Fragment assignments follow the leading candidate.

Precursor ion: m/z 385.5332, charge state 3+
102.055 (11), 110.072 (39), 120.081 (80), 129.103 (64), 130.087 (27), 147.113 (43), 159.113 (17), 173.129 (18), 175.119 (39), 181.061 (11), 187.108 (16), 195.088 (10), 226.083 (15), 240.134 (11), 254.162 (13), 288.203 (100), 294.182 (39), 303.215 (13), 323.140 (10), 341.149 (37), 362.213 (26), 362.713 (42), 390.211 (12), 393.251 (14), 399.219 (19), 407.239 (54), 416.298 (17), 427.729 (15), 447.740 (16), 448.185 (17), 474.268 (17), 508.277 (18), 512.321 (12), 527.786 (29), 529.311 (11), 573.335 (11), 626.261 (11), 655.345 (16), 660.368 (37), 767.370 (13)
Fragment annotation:
- 147.113: y1
- 294.182: y2
- 393.251: y3
- 508.277: y4
- 655.345: y5
- 129.103: y1-H2O
- 130.087: y1-NH3
- 447.740: y7-NH3^2
- 226.083: b2-H2O
- 102.055: a1
- 120.081: immonium F
Candidate: ENQKFDVFK
Chance of being right: 90%
Mass error: +0.9 ppm

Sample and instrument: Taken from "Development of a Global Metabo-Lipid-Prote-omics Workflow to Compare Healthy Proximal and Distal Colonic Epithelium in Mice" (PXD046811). Sample organism: Mus musculus. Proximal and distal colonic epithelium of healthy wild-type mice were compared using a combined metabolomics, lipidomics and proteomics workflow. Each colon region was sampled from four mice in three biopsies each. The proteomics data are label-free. The sample: genotype: wild type; health: healthy. Enzyme: trypsin. The instrument was Q Exactive HF-X, and the fragmentation method was HCD.